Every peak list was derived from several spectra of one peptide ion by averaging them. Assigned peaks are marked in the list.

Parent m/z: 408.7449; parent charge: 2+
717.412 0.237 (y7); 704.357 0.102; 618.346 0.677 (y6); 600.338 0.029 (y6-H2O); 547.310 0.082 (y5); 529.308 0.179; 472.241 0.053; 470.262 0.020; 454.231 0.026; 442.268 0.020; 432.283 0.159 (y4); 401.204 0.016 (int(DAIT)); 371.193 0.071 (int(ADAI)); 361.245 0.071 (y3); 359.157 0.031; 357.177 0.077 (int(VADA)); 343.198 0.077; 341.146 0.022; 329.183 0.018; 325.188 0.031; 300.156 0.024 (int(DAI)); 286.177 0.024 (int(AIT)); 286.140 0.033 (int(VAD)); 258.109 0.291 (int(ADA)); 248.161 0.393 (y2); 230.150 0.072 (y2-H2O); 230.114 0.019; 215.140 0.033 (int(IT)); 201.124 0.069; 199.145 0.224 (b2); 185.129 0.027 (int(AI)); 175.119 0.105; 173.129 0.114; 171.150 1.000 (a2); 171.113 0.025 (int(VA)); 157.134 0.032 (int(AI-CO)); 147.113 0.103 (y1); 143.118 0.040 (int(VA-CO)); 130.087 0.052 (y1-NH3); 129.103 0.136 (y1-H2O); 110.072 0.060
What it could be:
  VVADAITK, probability 99%
Formula: C36H65N9O12; Monoisotopic mass: 815.4753 Da; Explained intensity: 81%; Bond coverage: 7 of 7

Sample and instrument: The biological material was derived from Escherichia coli. Fragmentation was carried out by HCD.